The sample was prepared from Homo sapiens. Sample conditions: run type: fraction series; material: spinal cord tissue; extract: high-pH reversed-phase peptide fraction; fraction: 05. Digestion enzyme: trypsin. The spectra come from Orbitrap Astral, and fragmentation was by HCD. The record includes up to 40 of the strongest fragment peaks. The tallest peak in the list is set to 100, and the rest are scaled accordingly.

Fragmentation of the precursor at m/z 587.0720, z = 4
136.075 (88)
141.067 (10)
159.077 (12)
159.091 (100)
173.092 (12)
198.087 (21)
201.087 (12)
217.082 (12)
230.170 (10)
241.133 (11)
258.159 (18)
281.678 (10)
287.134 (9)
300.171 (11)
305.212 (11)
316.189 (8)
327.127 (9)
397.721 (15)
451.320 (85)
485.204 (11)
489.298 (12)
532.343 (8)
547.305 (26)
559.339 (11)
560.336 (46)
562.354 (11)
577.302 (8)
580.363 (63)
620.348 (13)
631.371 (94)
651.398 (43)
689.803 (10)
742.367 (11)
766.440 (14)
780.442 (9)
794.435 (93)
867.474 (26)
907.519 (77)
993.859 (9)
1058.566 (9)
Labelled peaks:
- 451.32: y1 +K(tmtpro)
- 580.36: y2 +E
- 651.40: y3 +A
- 780.44: y4 +E
- 867.47: y5 +S
- 577.30: y9 2+
- 489.30: b2 +(tmtpro)-PS
- 560.34: b3 +A
- 631.37: b4 +A
- 794.44: b5 +Y
- 907.52: b6 +L
- 562.35: y2-H2O
- 281.68: y2-H2O 2+
- 532.34: a3
- 766.44: a5
- 141.07: SA-H2O internal
- 159.08: SA internal
- 173.09: EA-CO internal
- 201.09: EA internal
- 217.08: SE internal
- 287.13: GTGA internal
- 300.17: LW internal
- 136.08: immonium Y
- 159.09: immonium W
- 305.21: intact tag
Peptide matches:
1) (tmtpro)-PSAAYLWVGTGASEAEK(tmtpro) [confident, 99%]
PTMs: a TMTpro tag on the N-terminus and a TMTpro tag on K17; Matched intensity: 82%; Protein's organism: Homo sapiens; Termini: one end was not made by the enzyme; Stretches of unproven order: P1-S2, W7-V8, G9-A12